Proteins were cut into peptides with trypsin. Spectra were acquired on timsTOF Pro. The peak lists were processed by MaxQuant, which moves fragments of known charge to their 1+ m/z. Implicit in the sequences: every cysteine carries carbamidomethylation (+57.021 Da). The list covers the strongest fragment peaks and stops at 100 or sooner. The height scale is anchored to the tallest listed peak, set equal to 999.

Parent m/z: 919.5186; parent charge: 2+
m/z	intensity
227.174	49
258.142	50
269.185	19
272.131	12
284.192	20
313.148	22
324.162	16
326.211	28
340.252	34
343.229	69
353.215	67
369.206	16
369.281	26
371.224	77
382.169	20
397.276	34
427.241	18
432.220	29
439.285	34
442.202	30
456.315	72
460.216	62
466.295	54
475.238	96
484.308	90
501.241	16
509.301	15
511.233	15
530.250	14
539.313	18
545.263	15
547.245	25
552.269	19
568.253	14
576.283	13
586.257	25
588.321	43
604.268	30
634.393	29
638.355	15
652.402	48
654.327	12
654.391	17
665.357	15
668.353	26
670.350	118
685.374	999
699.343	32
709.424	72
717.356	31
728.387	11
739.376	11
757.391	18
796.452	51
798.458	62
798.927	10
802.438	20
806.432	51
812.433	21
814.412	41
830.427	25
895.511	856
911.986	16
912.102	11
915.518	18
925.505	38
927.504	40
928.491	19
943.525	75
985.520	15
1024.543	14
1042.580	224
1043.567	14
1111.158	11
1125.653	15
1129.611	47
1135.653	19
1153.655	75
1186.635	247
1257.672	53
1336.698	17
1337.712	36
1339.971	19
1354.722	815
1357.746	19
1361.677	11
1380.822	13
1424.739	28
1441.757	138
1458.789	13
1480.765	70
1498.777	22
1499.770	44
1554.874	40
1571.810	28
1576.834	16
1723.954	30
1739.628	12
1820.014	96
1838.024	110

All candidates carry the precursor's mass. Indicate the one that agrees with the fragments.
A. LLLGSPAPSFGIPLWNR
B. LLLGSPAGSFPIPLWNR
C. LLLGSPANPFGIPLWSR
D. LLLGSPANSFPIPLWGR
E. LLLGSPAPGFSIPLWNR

LLLGSPAGSFPIPLWNR, candidate B.

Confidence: 0.99
Matched peaks: 475.238 y3+, 588.321 y4+, 685.374 y5+, 798.458 y6+, 895.511 y7+, 1042.580 y8+, 1129.611 y9+, 1186.635 y10+, 1257.672 y11+, 1354.722 y12+, 1441.757 y13+, 1498.777 y14+, 806.432 y15++, 227.174 b2+, 397.276 b4+, 484.308 b5+, 652.402 b7+, 709.424 b8+, 796.452 b9+, 943.525 b10+, 1153.655 b12+, 272.131 y2-NH3+, 668.353 y5-NH3+, 1336.698 y12-H2O+, 1424.739 y13-NH3+, 1480.765 y14-H2O+, 466.295 b5-H2O+, 634.393 b7-H2O+, 925.505 b10-H2O+, 1135.653 b12-H2O+, 369.281 a4+, 456.315 a5+, 1838.024 precursor+, 258.142 int LGS, 313.148 int GSPA, 371.224 int LLGS, 460.216 int PAGSF